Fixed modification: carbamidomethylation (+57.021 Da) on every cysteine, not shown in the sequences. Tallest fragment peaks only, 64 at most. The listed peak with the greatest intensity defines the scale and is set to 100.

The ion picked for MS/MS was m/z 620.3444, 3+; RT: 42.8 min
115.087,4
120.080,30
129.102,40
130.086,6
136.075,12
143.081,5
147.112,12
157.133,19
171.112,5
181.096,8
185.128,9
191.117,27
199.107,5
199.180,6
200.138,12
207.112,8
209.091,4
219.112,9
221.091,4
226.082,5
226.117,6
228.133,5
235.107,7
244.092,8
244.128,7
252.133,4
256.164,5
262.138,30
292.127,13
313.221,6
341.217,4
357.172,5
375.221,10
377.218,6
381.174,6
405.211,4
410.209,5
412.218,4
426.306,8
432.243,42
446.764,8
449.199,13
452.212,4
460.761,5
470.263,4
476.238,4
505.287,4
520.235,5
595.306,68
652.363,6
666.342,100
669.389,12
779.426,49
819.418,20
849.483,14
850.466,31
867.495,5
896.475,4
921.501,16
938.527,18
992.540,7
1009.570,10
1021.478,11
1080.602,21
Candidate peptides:
1. [Carbamyl]-RIINEPTAAAIAYGLDK (90%)
Modifications: carbamylation on the N-terminus | Formula: C82H135N23O26 | Calculated mass: 1857.9949 Da | Mass error: +8.9 ppm | Share of listed intensity explained: 67% | Neutral mass: 1858.011 Da | Order not fixed by the main ion series: R1-T7
Fragment assignments:
| m/z | ion |
|---|---|
| 147.11 | y1 |
| 262.14 | y2 |
| 375.22 | y3 |
| 432.24 | y4 |
| 595.31 | y5 |
| 666.34 | y6 |
| 779.43 | y7 |
| 850.47 | y8 |
| 921.50 | y9 |
| 992.54 | y10 |
| 129.10 | y1-H2O |
| 130.09 | y1-NH3 |
| 244.13 | y2-H2O |
| 115.09 | int(AA-CO) |
| 143.08 | int(AA) |
| 157.13 | int(AI-CO) |
| 171.11 | int(GL) |
| 181.10 | int(PT-H2O) |
| 185.13 | int(AI) |
| 199.11 | int(PT) |
| 200.14 | int(IN-CO) |
| 207.11 | int(AY-CO) |
| 221.09 | int(YG) |
| 226.08 | int(NE-H2O) |
| 228.13 | int(IN) |
| 235.11 | int(AY) |
| 244.09 | int(NE) |
| 256.16 | int(AAI) |
| 292.13 | int(AYG) |
| 341.22 | int(IIN) |
| 405.21 | int(IAYG) |
| 412.22 | int(PTAAA) |
| 449.20 | int(YGLD) |
| 136.08 | Y immonium |

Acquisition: Sample: Homo sapiens. Fragmentation type: HCD.